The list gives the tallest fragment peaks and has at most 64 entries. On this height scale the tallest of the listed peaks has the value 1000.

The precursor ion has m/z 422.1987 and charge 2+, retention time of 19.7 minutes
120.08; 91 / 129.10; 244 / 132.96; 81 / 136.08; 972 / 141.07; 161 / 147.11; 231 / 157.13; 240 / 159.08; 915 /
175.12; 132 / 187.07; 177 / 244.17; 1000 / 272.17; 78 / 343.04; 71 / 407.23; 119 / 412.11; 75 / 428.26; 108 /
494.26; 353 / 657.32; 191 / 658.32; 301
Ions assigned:
147.11	y1
244.17	y2
407.23	y3
494.26	y4
657.32	y5
187.07	b2
129.10	y1-H2O
159.08	a2
136.08	immonium Y
Potential peptides:
1) DAYSYPK | 0.99
PTMs: none
Calculated mass: 842.3810 Da
Backbone bonds with an ion: 5 of 6
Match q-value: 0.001
Termini: one end was not made by the enzyme

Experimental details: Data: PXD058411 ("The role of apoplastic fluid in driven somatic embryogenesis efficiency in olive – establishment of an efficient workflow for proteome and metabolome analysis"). The biological source of the sample is Olea europaea subsp. europaea. Recorded for this sample: strain: cultivar Galega vulgar, embryogenic line; material: conditioned culture medium (secretome). Enzyme: trypsin. Acquisition instrument: Orbitrap Exploris 240.